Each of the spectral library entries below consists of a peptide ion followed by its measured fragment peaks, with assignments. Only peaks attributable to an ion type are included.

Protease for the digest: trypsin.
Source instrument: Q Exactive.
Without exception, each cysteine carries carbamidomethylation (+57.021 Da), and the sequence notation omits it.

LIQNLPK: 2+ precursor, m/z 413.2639
70.066/5% [Imm-P] | 84.081/5% [Imm-K-17] |
86.097/100% [Imm-L/I] | 101.072/4% [Imm-Q] |
129.103/5% [y1-18] | 147.113/8% [y1] |
199.181/57% [a2] | 226.156/4% [y2-18] |
227.176/10% [b2] | 243.109/7% [internal-QN] |
244.166/23% [y2] | 356.194/10% [internal-IQN] |
452.252/6% [b4-17] | 471.294/5% [y4] |
582.326/15% [y5-17] | 599.353/35% [y5] |
712.437/11% [y6]
Confidence: confident

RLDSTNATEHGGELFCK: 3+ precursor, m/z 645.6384
147.113/46% [y1] | 307.144/71% [y2] |
385.217/14% [b3] | 454.212/17% [y3] |
474.224/59% [y8^2] | 563.267/22% [b10^2] |
573.289/14% [b5] | 591.776/22% [b11^2] |
639.638/59% [precursor-18^3] | 684.808/92% [b13^2] |
687.340/25% [b6] | 741.349/100% [b14^2] |
810.384/56% [y7] | 814.878/20% [b15^2] |
859.430/24% [b8] | 947.452/20% [y8] |
988.474/76% [b9]
Confidence: confident